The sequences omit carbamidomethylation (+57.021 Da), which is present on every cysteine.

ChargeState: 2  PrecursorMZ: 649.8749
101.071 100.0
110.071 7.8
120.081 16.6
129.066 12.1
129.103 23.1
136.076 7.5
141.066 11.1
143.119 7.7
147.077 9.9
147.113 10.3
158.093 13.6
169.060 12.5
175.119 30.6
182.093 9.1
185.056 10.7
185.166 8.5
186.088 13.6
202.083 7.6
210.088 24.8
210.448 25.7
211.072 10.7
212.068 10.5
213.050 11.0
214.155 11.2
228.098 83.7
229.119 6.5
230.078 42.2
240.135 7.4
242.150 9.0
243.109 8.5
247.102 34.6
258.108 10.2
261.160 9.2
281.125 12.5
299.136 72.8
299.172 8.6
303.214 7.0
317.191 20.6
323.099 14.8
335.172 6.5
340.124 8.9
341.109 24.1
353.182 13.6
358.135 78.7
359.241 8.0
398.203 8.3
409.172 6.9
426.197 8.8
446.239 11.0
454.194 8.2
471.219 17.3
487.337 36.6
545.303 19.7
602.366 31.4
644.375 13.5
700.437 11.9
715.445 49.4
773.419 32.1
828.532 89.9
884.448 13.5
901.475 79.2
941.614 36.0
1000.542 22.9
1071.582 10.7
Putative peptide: DNQILLDALRK (confidence 99%)
Elemental formula: C56H99N17O18; Mass error: -0.1 ppm; Matched intensity: 42%; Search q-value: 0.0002; From protein: UvrABC system protein A (uvrA2, Q0K0W6); Residues: 1476-1486; Organism: Cupriavidus necator; Measured neutral mass: 1297.735 Da
Identified fragments:
101.071 100.0 imm Q
110.071 7.8 unknown
120.081 16.6 unknown
129.066 12.1 unknown
129.103 23.1 y_1-18
136.076 7.5 unknown
141.066 11.1 unknown
143.119 7.7 unknown
147.077 9.9 unknown
147.113 10.3 y_1
158.093 13.6 unknown
169.060 12.5 unknown
175.119 30.6 unknown
182.093 9.1 unknown
185.056 10.7 unknown
185.166 8.5 unknown
186.088 13.6 unknown
202.083 7.6 a_2
210.088 24.8 unknown
210.448 25.7 unknown
211.072 10.7 unknown
212.068 10.5 b_2-18
213.050 11.0 b_2-17
214.155 11.2 unknown
228.098 83.7 unknown
229.119 6.5 unknown
230.078 42.2 b_2
240.135 7.4 unknown
242.150 9.0 unknown
243.109 8.5 unknown
247.102 34.6 unknown
258.108 10.2 unknown
261.160 9.2 unknown
281.125 12.5 unknown
299.136 72.8 unknown
299.172 8.6 unknown
303.214 7.0 y_2
317.191 20.6 unknown
323.099 14.8 unknown
335.172 6.5 unknown
340.124 8.9 b_3-18
341.109 24.1 b_3-17
353.182 13.6 unknown
358.135 78.7 b_3
359.241 8.0 unknown
398.203 8.3 unknown
409.172 6.9 unknown
426.197 8.8 unknown
446.239 11.0 unknown
454.194 8.2 b_4-17
471.219 17.3 b_4
487.337 36.6 y_4
545.303 19.7 unknown
602.366 31.4 y_5
644.375 13.5 unknown
700.437 11.9 unknown
715.445 49.4 y_6
773.419 32.1 unknown
828.532 89.9 y_7
884.448 13.5 unknown
901.475 79.2 unknown
941.614 36.0 y_8
1000.542 22.9 unknown
1071.582 10.7 unknown

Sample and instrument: Source organism: Cupriavidus necator H16. Cleaved with trypsin. The measurements were made on Q Exactive HF. The software merged each recognised isotope cluster into one peak at charge 1.